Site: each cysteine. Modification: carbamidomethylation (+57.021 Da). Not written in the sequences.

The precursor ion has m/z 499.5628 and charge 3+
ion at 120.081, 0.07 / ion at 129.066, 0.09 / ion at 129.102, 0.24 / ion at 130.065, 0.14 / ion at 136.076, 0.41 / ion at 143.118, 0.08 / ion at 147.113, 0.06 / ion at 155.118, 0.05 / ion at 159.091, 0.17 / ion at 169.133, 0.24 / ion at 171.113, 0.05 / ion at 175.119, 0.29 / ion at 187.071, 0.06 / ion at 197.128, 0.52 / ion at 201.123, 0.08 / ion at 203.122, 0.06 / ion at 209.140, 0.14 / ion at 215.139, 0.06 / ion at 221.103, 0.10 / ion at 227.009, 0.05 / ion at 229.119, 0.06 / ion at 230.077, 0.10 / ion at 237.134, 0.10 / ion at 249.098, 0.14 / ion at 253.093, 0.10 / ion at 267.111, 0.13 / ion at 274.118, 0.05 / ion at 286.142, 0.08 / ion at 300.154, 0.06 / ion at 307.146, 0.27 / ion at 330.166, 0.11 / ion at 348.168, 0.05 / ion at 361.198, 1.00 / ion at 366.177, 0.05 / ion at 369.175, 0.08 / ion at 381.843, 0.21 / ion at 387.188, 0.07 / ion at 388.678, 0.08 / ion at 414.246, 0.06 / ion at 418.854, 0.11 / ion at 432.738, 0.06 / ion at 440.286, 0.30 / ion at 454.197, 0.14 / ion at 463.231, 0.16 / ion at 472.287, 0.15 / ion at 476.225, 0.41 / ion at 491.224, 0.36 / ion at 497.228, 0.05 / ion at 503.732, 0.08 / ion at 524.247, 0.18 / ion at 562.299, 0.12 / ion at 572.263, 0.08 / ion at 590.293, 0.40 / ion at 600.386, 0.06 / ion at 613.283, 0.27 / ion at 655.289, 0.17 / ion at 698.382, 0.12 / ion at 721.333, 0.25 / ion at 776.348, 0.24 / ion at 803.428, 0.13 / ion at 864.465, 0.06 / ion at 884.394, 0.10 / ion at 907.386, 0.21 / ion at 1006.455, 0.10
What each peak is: y1 (175.119); y2 (361.198); y3 (476.225); y4 (613.283); y4(2+) (307.146); y5 (776.348); y5(2+) (388.678); y6 (907.386); y6(2+) (454.197); y7 (1006.455); y7(2+) (503.732); y8(2+) (572.263); y8(3+) (381.843); b4 (491.224); b5 (590.293); b6 (721.333); b7 (884.394); a2 (197.128); a4 (463.231); a5 (562.299); int(HV-28) (209.140); int(HV) (237.134); int(EH-18) (249.098); int(HD) (253.093); int(EH) (267.111); int(EHV-18) (348.168); int(EHV) (366.177); imm. Y (136.076); imm. W (159.091)
Peptide: E[Dehydrated]IEHVMYHDWR
Chance of being right: 45%
Other possibilities: EIE[Dehydrated]HVMYHDWR (45%)
Too few site-determining ions to place the modification firmly.

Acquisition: Organism(s): Homo sapiens. The digest was prepared with trypsin. The instrument in this experiment was Orbitrap Exploris 480; ions were fragmented by HCD.